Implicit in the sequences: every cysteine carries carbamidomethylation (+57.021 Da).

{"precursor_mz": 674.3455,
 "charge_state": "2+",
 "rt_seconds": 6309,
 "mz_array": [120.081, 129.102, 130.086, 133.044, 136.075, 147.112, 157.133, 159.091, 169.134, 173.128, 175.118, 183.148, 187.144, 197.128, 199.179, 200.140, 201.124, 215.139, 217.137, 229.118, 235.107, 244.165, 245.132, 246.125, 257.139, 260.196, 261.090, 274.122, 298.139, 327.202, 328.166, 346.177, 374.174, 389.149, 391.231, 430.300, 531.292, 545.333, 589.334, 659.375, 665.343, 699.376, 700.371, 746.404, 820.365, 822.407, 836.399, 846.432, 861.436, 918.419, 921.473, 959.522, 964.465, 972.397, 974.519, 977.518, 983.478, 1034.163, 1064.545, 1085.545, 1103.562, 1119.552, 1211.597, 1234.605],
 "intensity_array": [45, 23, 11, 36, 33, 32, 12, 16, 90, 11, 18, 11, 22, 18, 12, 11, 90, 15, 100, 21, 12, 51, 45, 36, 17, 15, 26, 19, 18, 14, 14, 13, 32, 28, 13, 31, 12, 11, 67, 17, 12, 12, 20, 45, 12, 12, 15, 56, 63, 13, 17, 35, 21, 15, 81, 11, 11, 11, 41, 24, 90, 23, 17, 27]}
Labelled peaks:
147.112 y1
260.196 y2
430.300 y4
545.333 y5
659.375 y6
746.404 y7
861.436 y8
974.519 y9
1103.562 y10
1234.605 y11
245.132 b2
374.174 b3
129.102 y1-H2O
130.086 y1-NH3
1085.545 y10-H2O
217.137 a2
346.177 a3
665.343 parent-H2O++
Top hit: IMELDSNDGLLK 99%
Modified residues: none
Monoisotopic mass: 1346.6752 Da
Bond coverage: 10 of 11
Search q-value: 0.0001
From protein: Cytoplasmic dynein 2 heavy chain 1 (DYNC2H1, Q8NCM8)
Protein positions: 561-572

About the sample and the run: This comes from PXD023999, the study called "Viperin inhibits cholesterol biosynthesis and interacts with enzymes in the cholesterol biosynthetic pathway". The sample comes from Homo sapiens. Experimental condition: strain: HEK293T; material: cells; genotype: 3x-FLAG-viperin overexpression; treatment: anti-FLAG pull-down; extract: anti-FLAG immunoprecipitation. Proteins were proteolysed with trypsin. For these measurements the instrument was Orbitrap Fusion and fragmentation was done by HCD.